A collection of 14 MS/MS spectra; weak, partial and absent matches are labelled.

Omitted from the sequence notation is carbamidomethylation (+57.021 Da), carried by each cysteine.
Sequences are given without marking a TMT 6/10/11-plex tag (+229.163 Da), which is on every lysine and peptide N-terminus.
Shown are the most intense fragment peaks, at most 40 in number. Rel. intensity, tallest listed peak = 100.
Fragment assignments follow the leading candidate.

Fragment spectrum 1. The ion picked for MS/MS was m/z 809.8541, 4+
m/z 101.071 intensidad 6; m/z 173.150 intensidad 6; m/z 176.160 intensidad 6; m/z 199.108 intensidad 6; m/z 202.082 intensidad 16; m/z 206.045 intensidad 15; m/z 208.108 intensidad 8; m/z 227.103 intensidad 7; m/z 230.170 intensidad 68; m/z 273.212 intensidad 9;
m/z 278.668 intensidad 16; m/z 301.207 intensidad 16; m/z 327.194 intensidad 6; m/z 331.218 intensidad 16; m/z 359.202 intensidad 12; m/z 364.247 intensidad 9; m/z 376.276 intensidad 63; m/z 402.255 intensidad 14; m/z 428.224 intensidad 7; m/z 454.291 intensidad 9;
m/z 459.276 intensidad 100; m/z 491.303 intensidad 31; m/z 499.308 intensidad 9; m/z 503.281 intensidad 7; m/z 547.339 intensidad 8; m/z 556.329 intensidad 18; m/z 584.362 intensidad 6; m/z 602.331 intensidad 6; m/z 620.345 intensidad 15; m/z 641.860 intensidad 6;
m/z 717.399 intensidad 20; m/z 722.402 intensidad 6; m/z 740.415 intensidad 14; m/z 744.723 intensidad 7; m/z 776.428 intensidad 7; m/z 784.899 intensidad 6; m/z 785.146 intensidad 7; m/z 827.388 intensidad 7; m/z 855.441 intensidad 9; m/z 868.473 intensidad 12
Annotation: no ion series assigned
Candidate: not identified

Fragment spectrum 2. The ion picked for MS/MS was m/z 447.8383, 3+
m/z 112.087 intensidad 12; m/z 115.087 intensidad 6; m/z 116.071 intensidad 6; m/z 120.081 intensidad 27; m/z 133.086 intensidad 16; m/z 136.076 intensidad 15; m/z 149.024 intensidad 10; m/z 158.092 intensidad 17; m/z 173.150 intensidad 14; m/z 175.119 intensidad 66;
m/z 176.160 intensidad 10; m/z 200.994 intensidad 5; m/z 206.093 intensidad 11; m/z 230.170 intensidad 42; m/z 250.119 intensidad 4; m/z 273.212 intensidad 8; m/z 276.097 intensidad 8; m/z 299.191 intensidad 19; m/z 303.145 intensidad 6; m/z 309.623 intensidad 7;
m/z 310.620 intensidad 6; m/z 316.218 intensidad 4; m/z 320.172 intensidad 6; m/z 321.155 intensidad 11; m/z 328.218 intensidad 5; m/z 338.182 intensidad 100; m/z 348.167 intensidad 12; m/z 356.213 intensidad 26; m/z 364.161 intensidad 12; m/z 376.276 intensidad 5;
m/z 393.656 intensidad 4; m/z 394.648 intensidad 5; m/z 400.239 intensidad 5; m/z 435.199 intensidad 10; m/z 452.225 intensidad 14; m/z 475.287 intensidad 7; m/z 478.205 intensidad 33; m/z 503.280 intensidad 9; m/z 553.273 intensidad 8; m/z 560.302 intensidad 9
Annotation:
338.182  y2
175.119  y1
230.170  whole tag
158.092  y1-NH3
136.076  imm Y
452.225  y3
112.087  imm R-NH3
321.155  y2-NH3
435.199  y3-NH3
320.172  y2-H2O
Candidate: YS[+79.9663]S[+79.9663]YNYR, 55%; alternatively Y[+79.9663]S[+79.9663]SYNYR, 10%; alternatively Y[+79.9663]SS[+79.9663]YNYR, 10%

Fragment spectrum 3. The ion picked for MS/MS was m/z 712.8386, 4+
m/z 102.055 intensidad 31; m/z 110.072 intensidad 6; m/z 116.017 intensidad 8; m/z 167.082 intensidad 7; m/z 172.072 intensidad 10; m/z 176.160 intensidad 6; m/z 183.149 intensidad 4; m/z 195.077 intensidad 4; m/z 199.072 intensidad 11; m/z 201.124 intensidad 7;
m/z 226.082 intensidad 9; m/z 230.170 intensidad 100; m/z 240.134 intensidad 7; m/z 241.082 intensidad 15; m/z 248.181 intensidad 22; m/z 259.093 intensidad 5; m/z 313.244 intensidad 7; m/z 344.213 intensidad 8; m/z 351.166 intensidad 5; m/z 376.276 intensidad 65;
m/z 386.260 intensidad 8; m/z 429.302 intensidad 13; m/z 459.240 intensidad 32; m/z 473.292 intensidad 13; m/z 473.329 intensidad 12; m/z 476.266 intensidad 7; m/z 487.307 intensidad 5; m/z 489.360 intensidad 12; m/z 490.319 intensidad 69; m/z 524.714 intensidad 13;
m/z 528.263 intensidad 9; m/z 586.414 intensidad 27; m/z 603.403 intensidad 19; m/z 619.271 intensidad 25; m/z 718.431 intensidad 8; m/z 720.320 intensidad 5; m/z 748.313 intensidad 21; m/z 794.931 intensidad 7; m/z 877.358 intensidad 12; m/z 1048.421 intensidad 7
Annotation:
230.170  whole tag
490.319  y2
376.276  y1
459.240  b2
102.055  imm E
619.271  b3
748.313  b4
603.403  y3
241.082  internal-EE-H2O
473.292  y2-NH3
429.302  internal-AK
877.358  b5
172.072  internal-NG
344.213  b1
718.431  y4
1048.421  b7
794.931  y10-H3PO4²⁺
487.307  internal-KE
720.320  a4
259.093  internal-EE
Candidate: NDCEENGLAKES[+79.9663]EDDLNK picked at isotope +1, 99%
Protein: 17S U2 SnRNP complex component HTATSF1 (HTATSF1, O43719)

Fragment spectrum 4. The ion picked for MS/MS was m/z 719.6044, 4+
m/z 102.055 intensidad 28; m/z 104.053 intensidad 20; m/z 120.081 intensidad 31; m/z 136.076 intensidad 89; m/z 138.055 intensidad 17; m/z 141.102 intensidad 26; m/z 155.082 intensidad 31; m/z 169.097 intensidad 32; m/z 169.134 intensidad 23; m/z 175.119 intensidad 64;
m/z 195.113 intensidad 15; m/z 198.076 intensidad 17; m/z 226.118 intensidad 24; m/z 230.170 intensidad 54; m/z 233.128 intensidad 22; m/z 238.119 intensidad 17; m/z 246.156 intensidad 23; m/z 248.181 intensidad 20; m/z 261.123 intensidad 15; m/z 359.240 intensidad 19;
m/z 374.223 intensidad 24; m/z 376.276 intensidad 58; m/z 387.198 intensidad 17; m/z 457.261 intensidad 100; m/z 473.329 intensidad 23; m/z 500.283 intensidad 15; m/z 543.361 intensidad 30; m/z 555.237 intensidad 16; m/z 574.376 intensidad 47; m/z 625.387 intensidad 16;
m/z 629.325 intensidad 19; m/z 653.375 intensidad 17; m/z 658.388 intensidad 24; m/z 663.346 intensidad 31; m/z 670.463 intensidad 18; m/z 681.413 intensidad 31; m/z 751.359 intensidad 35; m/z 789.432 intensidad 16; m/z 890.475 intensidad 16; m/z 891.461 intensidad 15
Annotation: no ion series assigned
Candidate: unidentified

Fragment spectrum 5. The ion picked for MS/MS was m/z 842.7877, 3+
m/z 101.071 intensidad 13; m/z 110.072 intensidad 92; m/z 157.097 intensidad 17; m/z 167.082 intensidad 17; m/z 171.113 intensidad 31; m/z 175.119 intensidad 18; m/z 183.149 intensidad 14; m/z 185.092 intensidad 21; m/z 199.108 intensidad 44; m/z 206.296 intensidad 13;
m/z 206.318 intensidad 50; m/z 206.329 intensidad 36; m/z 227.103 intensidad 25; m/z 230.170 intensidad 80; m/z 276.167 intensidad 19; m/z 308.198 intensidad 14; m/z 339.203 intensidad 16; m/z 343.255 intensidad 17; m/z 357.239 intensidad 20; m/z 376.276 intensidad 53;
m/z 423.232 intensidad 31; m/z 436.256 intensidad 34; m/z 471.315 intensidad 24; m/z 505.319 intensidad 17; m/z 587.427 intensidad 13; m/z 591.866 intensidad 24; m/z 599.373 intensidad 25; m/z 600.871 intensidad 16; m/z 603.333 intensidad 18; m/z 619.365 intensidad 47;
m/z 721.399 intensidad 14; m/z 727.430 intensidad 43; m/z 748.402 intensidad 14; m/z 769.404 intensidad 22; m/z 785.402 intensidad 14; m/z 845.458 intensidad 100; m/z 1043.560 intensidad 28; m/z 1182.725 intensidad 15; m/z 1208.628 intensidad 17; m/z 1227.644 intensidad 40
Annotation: no ion series assigned
Candidate: no confident match

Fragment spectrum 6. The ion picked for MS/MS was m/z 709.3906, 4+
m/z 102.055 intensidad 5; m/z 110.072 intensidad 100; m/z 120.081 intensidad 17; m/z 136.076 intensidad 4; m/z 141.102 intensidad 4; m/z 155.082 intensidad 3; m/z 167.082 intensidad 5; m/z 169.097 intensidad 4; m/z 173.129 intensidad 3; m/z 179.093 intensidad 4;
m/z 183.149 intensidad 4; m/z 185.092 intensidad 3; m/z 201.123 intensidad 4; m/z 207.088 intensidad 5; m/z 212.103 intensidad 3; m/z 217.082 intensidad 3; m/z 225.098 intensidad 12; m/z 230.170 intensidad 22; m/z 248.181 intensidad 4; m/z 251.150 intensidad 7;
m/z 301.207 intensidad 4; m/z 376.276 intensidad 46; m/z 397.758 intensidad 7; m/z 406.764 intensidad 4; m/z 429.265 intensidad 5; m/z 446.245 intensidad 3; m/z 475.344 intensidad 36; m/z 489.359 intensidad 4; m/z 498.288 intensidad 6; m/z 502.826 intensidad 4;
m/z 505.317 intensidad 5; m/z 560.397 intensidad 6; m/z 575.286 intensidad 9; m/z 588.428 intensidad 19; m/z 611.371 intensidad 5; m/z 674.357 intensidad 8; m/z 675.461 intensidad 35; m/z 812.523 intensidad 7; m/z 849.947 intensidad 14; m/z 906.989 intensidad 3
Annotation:
110.072  imm H
376.276  y1
475.344  y2
675.461  y4
230.170  whole tag
588.428  y3
849.947  b14-H3PO4²⁺
225.098  internal-HS
251.150  internal-LH
812.523  y5
397.758  y5-H2O²⁺
498.288  b3-H3PO4
207.088  internal-HS-H2O
429.265  b2
102.055  imm E
611.371  b4-H3PO4
301.207  b1
406.764  y5²⁺
201.123  internal-LS
217.082  internal-TD
173.129  internal-LS-CO
Candidate: AQS[+79.9663]LLSTDREASIDILHSIVK, 85%; alternatively AQSLLSTDREAS[+79.9663]IDILHSIVK, 5%; alternatively AQSLLS[+79.9663]TDREASIDILHSIVK, 5%
Mass error: -0.8 ppm; Protein: 26S proteasome non-ATPase regulatory subunit 11 (PSMD11, O00231)

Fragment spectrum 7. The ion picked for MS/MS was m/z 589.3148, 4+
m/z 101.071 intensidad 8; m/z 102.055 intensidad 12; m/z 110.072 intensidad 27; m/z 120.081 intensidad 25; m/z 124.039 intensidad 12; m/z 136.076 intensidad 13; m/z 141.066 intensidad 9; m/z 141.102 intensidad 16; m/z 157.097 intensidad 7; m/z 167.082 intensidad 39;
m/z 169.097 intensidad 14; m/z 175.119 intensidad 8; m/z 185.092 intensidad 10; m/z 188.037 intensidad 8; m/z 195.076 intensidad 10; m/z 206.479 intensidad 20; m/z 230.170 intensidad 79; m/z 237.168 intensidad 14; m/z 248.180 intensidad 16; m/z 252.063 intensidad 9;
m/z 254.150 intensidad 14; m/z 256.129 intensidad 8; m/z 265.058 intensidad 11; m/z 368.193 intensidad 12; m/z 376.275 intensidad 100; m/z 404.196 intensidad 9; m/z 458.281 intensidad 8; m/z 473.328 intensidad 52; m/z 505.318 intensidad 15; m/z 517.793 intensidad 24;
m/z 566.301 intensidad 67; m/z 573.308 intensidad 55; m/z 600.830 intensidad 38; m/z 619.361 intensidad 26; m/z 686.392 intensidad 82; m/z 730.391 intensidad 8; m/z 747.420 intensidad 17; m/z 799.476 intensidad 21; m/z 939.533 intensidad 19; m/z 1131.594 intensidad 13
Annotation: no ion series assigned
Candidate: no peptide assigned

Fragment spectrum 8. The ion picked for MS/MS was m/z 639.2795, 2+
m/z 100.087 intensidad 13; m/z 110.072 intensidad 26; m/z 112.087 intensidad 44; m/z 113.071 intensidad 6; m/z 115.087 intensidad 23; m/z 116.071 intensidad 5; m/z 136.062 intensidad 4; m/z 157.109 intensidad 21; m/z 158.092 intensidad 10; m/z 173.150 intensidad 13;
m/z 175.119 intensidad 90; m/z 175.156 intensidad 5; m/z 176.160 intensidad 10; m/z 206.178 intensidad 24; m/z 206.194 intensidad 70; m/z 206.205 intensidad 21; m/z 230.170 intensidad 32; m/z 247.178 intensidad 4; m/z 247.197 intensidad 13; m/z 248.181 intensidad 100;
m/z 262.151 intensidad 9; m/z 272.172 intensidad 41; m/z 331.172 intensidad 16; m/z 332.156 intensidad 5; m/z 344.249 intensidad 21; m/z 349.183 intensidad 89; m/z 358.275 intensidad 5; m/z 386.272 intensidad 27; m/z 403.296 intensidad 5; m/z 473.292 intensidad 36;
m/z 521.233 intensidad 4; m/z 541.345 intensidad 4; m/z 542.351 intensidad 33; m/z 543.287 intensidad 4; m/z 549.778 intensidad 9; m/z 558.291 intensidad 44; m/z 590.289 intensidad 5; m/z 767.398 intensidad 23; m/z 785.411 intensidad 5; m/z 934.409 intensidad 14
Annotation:
175.119  y1
558.291  y6
112.087  imm R-NH3
272.172  y2
230.170  whole tag
386.272  b1
157.109  y1-H2O
158.092  y1-NH3
358.275  a1
590.289  parent-H3PO4²⁺
Candidate: RS[+79.9663]S[+79.9663]GAGTPR, 35%; alternatively RS[+79.9663]SGAGT[+79.9663]PR, 30%; alternatively RSS[+79.9663]GAGT[+79.9663]PR, 25%
Protein: RNA-binding protein MEX3D (MEX3D, Q86XN8)

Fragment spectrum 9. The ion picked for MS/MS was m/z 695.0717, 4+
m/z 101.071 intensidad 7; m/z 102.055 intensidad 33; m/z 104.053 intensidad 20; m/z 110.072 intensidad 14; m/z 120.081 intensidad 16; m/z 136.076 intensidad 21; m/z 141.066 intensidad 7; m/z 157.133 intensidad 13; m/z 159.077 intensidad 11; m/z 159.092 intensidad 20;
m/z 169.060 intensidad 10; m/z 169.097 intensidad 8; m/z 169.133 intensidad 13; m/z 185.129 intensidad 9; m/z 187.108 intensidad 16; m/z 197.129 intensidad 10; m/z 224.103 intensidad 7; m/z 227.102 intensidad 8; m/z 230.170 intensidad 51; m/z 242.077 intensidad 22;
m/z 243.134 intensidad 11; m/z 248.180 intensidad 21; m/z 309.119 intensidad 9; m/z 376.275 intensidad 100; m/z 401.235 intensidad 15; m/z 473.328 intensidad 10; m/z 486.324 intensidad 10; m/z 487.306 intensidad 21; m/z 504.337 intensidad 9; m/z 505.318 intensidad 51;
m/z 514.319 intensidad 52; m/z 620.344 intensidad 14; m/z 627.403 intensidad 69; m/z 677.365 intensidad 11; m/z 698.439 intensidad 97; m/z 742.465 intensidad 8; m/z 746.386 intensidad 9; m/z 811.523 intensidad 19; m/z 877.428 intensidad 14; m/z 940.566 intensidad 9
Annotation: no ion series assigned
Candidate: no confident match

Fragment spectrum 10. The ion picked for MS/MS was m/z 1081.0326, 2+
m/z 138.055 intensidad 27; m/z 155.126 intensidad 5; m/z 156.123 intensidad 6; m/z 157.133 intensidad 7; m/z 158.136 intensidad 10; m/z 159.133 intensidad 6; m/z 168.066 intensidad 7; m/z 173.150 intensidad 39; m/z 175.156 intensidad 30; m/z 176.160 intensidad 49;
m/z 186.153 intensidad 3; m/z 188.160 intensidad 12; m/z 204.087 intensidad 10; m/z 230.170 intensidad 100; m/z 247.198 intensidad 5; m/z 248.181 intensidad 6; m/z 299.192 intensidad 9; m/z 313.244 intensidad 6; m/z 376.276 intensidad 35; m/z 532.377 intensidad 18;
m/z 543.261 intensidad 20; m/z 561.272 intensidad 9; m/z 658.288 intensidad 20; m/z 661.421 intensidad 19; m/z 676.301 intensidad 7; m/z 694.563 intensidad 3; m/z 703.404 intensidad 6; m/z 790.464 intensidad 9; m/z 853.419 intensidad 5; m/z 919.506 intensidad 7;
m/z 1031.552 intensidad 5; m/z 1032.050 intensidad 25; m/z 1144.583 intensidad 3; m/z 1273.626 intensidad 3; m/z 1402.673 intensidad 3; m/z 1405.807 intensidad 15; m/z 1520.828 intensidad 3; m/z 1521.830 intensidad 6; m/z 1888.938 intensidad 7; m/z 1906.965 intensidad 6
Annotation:
230.170  whole tag
376.276  y1
1032.050  parent-H3PO4²⁺
543.261  b3-H3PO4
658.288  b4-H3PO4
661.421  y3
532.377  y2
1405.807  y7
790.464  y4
919.506  y5
703.404  y7²⁺
1520.828  y8
1273.626  b7-H3PO4
1402.673  b8-H3PO4
1144.583  b6-H3PO4
Candidate: S[+79.9663]EDDKEEEERK, 99%
Mass error: -2.3 ppm; Protein: Cell division cycle and apoptosis regulator protein 1 (CCAR1, Q8IX12)

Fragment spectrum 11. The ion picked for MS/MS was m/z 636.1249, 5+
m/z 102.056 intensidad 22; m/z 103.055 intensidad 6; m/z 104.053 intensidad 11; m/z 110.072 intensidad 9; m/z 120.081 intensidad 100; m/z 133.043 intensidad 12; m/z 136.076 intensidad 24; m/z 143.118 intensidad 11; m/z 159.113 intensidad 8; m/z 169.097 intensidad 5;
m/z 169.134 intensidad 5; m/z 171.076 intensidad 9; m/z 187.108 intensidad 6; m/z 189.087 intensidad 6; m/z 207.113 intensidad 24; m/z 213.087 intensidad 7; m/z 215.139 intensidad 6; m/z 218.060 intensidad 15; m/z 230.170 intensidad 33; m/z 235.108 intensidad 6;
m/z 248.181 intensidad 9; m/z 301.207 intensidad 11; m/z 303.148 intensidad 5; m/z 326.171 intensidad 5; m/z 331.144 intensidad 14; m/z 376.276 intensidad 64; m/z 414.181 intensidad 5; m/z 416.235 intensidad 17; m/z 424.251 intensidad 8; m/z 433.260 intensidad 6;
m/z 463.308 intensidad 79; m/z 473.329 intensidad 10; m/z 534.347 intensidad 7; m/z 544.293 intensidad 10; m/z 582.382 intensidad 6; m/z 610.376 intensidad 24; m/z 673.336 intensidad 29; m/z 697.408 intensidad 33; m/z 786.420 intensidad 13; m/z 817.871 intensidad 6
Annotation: no ion series assigned
Candidate: none found

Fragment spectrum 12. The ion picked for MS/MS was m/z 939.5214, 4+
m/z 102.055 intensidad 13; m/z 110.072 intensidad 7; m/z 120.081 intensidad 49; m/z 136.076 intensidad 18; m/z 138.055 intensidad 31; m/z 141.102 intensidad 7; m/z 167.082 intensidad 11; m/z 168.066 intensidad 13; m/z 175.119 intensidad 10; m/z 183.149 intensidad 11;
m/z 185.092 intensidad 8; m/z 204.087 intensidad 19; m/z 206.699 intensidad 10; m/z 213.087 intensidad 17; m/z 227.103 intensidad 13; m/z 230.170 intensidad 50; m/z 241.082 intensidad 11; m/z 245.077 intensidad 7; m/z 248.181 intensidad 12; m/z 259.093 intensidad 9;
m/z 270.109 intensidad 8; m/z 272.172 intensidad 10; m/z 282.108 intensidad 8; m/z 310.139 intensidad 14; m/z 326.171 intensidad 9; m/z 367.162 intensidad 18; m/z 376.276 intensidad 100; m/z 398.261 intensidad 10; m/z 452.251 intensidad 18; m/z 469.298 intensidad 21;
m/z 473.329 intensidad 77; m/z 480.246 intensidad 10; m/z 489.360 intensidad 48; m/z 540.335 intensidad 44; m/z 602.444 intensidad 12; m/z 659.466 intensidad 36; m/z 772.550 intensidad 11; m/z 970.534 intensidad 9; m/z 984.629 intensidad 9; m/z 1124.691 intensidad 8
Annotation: no ion series assigned
Candidate: unknown

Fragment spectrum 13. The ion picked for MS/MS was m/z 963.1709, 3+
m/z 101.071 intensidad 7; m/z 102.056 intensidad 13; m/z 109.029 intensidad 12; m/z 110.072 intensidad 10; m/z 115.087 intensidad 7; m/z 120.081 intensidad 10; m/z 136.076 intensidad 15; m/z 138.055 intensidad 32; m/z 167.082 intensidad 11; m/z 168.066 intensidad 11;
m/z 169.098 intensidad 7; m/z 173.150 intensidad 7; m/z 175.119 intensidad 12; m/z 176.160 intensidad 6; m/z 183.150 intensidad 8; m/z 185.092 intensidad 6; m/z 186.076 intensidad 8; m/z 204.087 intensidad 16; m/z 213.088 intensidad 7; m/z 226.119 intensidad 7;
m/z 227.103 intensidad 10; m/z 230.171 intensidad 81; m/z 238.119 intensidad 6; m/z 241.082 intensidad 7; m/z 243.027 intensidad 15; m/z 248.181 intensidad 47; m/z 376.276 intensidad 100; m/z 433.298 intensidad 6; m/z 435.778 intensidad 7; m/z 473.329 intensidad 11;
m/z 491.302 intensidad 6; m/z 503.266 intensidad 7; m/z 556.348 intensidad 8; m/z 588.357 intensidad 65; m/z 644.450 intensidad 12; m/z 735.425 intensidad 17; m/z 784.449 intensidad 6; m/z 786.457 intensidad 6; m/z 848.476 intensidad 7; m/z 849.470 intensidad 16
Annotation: no ion series assigned
Candidate: no peptide assigned

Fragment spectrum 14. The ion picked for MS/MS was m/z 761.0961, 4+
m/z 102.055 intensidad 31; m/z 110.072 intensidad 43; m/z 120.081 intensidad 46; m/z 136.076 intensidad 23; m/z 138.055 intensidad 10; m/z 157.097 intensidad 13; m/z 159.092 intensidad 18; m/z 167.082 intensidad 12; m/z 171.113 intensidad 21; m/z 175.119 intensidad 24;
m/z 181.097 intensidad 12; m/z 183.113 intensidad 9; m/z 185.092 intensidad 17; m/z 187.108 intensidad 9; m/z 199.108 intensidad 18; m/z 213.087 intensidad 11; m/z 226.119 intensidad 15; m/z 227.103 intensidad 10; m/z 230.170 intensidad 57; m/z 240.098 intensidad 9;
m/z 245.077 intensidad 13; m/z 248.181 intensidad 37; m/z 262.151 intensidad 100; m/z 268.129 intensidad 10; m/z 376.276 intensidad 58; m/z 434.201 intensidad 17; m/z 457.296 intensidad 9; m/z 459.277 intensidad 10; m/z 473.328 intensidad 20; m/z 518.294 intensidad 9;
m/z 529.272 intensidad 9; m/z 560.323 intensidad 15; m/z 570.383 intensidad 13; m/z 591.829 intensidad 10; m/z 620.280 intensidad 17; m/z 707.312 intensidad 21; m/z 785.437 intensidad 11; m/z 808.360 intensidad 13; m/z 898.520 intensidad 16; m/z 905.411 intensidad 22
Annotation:
262.151  y2
230.170  whole tag
120.081  imm F
110.072  imm H
102.055  imm E
175.119  y1
905.411  y8
707.312  y6
171.113  internal-TP-CO
199.108  internal-TP
159.092  imm W
434.201  y4
620.280  y5
898.520  b6
226.119  internal-PQ
560.323  b3
808.360  y7
245.077  internal-DE
181.097  internal-TP-H2O
785.437  b5
459.277  b2
591.829  b8²⁺
518.294  b7²⁺
Candidate: TQTPQLHFLDTDDEVS[+79.9663]PTSWGDSR, 90%; alternatively TQTPQLHFLDT[+79.9663]DDEVSPTSWGDSR, 10%
Mass error: -3.3 ppm; Protein: Telomerase-binding protein EST1A (SMG6, Q86US8)

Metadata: The sample was taken from Homo sapiens. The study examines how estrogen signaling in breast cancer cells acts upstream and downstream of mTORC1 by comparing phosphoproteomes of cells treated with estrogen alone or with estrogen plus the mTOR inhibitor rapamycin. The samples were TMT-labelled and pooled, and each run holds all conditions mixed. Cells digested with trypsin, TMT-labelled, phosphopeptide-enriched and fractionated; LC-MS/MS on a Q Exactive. Data acquired on Q Exactive.